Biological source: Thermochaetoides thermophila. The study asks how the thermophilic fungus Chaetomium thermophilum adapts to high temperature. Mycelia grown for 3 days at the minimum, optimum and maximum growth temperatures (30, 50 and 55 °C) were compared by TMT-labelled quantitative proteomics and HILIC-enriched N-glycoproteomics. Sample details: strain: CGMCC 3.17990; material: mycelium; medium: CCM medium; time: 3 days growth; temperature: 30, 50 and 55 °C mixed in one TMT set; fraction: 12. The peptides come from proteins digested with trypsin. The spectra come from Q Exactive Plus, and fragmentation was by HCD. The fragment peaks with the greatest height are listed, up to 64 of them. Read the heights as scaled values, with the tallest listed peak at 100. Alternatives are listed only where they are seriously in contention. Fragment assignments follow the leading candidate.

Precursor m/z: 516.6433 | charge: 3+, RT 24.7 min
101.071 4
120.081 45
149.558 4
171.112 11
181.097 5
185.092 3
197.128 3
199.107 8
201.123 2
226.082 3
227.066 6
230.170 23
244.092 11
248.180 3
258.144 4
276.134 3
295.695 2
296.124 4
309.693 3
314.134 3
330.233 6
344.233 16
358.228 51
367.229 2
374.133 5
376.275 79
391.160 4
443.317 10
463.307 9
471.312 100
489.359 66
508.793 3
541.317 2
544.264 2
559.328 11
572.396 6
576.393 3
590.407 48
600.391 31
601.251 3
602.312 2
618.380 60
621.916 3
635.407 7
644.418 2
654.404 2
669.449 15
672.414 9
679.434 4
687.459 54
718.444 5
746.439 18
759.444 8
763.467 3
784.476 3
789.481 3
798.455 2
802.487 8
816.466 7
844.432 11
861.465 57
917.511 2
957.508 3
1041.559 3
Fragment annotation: 376.28 [y1 +K(+229.16)], 489.36 [y2 +L], 590.41 [y3 +T], 687.46 [y4 +P], 344.23 [y4 2+], 802.49 [y5 +D], 358.23 [b1 +(+229.16)-Q], 471.31 [b2 +L], 618.38 [b3 +F], 746.44 [b4 +Q], 861.47 [b5 +D], 572.40 [y3-H2O], 669.45 [y4-H2O], 784.48 [y5-H2O], 844.43 [b5-NH3], 1041.56 [b7-H2O], 330.23 [a1], 443.32 [a2], 718.44 [a4], 171.11 [int. PT-CO], 181.10 [int. PT-H2O], 199.11 [int. PT], 244.09 [int. QD], 276.13 [int. FQ], 296.12 [int. DPT-H2O], 314.13 [int. DPT], 391.16 [int. FQD], 101.07 [imm Q], 120.08 [imm F], 230.17 [whole tag]
Call: (+229.16)-QLFQDPTLK(+229.16)
P(correct): 99%
Mods: a TMT 6/10/11-plex tag on the N-terminus and a TMT 6/10/11-plex tag on K9; Chemical formula: C66[13C]8H120N14[15N]2O19; Monoisotopic mass: 1546.9125 Da; Share of listed intensity explained: 82%; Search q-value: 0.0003; Species: Chaetomium thermophilum; Measured neutral mass: 1546.908 Da; Order not shown by the fragments: none